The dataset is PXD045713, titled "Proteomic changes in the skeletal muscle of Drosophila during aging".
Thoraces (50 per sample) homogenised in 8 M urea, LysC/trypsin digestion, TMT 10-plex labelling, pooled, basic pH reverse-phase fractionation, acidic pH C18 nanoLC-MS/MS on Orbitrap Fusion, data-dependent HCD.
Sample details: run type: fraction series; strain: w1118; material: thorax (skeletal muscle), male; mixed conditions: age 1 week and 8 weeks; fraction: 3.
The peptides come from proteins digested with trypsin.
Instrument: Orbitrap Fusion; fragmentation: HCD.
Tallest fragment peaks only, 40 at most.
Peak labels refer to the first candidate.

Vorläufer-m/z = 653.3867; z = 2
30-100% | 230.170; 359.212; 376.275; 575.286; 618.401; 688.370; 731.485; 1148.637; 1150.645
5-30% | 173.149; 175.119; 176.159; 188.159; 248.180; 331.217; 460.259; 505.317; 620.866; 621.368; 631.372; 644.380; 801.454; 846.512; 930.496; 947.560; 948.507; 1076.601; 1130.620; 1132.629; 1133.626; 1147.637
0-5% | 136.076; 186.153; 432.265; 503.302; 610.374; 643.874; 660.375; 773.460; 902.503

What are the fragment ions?
376.275 y1, 505.317 y2, 618.401 y3, 731.485 y4, 846.512 y5, 947.560 y6, 359.212 b1, 460.259 b2, 575.286 b3, 688.370 b4, 801.454 b5, 930.496 b6, 331.217 a1, 432.265 a2, 660.375 a4, 773.460 a5, 902.503 a6, 644.380 parent-H2O++, 230.170 intact tag

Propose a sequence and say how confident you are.
  (+229.16)-ETDILEK(+229.16) - 99%